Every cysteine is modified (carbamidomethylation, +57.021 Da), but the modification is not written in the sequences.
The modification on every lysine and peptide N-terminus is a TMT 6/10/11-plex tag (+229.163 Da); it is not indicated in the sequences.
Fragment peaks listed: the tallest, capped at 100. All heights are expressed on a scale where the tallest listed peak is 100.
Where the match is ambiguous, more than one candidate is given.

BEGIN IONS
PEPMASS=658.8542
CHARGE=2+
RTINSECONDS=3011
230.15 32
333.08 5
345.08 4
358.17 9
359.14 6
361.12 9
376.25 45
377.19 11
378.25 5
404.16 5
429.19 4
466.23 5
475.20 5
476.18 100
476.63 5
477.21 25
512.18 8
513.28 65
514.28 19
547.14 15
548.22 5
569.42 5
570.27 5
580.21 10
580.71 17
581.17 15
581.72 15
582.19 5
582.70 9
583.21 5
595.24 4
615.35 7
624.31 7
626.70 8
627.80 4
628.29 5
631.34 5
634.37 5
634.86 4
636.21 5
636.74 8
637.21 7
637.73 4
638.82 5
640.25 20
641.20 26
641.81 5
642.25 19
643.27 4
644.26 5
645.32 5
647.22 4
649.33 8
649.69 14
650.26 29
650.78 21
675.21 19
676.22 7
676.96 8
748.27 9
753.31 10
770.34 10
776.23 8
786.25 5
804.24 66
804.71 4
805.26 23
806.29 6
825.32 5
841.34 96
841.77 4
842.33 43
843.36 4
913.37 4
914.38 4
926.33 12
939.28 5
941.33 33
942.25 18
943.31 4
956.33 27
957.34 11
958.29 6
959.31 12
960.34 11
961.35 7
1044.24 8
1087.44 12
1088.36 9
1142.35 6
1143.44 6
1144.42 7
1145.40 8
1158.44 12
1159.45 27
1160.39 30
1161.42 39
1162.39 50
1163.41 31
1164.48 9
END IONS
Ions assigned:
  376.25 y1+
  513.28 y2+
  642.25 y3+
  770.34 y4+
  841.34 y5+
  956.33 y6+
  361.12 b1+
  476.18 b2+
  547.14 b3+
  675.21 b4+
  804.24 b5+
  941.33 b6+
  358.17 y1-H2O+
  624.31 y3-H2O+
  753.31 y4-NH3+
  786.25 b5-H2O+
  333.08 a1+
  647.22 a4+
  776.23 a5+
  913.37 a6+
  649.69 parent-H2O++
  377.19 y1+ isotope
  514.28 y2+ isotope
  548.22 b3+ isotope
  643.27 y3+ isotope
  676.22 b4+ isotope
  942.25 b6+ isotope
  957.34 y6+ isotope
Interpretation: MDAQEHK
Assignment confidence: almost certain
PTMs: only the fixed ones; Elemental formula: C50[13C]8H95N13[15N]2O17S; Calculated mass: 1315.6960 Da; Precursor mass error: -1.6 ppm; Intensity explained: 45%; Order not fixed by the main ion series: none

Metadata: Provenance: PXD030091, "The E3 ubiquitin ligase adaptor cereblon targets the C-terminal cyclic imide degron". Organisms in this study: Homo sapiens and Bos taurus. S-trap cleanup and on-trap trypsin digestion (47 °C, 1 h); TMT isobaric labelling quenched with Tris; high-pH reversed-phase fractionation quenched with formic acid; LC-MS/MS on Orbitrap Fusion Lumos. Sample conditions: strain: MM.1S; material: cells. The proteins underwent trypsin digestion. Acquisition details: instrument Orbitrap Fusion Lumos, fragmentation CID. Fragment tolerance: 0.5 m/z.